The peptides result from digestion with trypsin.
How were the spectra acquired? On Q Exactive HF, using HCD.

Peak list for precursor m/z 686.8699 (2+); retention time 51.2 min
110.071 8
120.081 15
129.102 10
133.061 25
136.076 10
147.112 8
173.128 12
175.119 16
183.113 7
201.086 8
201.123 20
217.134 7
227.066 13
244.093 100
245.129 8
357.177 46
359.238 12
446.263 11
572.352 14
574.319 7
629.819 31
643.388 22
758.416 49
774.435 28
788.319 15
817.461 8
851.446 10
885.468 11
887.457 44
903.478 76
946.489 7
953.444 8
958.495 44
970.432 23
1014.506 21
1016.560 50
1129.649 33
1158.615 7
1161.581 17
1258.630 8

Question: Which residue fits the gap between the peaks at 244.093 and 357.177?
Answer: The residue mass of leucine or isoleucine (L/I) is 113.084, which matches the gap of 113.084.

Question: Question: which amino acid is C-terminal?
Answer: K, lysine.

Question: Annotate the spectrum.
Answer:
147.112,y1 +K
446.263,y4 +GEL
574.319,y5 +Q
774.435,y7 +SL
903.478,y8 +E
1016.560,y9 +I
1129.649,y10 +L
244.093,b2 +DQ
357.177,b3 +L
129.102,y1-H2O
885.468,y8-H2O
227.066,b2-NH3
173.128,int. SL-CO
183.113,int. SL-H2O
201.123,int. SL

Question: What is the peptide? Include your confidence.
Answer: DQLIESLQGELK [0.99]

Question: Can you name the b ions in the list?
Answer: b2 and b3.

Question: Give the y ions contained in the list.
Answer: y1, y4, y5, y7, y8, y9 and y10.

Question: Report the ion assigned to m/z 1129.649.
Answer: The signal at m/z 1129.649 corresponds to y10, namely the last 10 residues (LIESLQGELK), charge 1+.